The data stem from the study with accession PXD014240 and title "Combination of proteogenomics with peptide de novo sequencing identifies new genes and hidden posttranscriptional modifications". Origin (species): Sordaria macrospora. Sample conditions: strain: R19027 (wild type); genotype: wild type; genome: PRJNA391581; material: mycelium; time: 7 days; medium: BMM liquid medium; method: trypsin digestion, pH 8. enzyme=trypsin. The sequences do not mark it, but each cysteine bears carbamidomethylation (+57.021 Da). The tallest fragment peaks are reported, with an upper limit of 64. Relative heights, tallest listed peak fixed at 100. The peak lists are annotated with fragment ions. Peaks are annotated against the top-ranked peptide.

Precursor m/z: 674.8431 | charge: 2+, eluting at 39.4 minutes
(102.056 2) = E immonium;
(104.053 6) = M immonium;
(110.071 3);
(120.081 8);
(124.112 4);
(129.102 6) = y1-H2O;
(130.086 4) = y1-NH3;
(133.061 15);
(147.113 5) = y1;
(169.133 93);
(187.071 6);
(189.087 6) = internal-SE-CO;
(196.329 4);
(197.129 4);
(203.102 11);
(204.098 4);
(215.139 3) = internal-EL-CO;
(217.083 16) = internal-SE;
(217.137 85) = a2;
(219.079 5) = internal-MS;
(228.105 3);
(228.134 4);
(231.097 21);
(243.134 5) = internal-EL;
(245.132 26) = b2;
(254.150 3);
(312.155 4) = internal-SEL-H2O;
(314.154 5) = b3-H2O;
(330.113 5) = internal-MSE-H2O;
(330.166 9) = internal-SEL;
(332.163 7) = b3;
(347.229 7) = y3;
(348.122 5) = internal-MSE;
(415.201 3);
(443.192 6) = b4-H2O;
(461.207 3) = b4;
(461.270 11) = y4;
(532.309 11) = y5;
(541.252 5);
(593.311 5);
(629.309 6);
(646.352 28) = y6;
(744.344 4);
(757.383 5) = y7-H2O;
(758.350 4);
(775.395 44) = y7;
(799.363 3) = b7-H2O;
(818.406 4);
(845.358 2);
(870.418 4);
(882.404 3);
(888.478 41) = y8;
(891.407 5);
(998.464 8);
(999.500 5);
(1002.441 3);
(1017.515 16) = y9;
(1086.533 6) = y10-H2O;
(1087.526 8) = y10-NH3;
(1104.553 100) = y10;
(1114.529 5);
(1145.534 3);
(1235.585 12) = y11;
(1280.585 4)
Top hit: LMSELENANSLK [99%]
Modifications: none; Elemental formula: C56H97N15O21S; Precursor mass error: +0.9 ppm; Intensity explained: 67%; Organism: Sordaria macrospora